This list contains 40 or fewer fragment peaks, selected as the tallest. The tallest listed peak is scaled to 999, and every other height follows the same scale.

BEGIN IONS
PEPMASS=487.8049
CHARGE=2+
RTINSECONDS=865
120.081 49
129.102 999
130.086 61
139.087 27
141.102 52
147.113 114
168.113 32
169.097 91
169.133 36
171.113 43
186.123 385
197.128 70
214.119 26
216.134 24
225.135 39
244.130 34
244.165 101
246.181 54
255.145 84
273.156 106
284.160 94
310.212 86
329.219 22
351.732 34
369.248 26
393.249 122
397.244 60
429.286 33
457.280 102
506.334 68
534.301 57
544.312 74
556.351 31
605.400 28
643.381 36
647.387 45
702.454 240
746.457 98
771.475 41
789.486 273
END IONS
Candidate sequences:
- GKSPVIFVK [0.99]
Chemical formula: C47H79N11O11
Calculated monoisotopic mass: 973.5961 Da
Mass error: -0.8 ppm
Explained intensity: 82%
Bond coverage: 7 of 8
Order not fixed by the main ion series: G1-K2
Peak annotations:
120.081 → immonium F
129.102 → y1-18
130.086 → y1-17
147.113 → y1
168.113 → b2-18
169.097 → b2-17
169.133 → int PV-28
186.123 → b2
197.128 → int PV
216.134 → int KS
246.181 → y2
255.145 → b3-18
273.156 → b3
284.160 → int SPV
310.212 → int PVI
351.732 → y6^2
393.249 → y3
397.244 → int SPVI
457.280 → int PVIF
506.334 → y4
556.351 → int PVIFV
605.400 → y5
702.454 → y6
771.475 → y7-18
789.486 → y7
Probable co-eluting peptide: TKVIPYVR, charge 2, m/z 488.30; its peaks: b3 329.219, y4 534.301, y5 647.387, y6 746.457

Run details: The proteins underwent trypsin digestion. Acquisition was done on Orbitrap Exploris 480.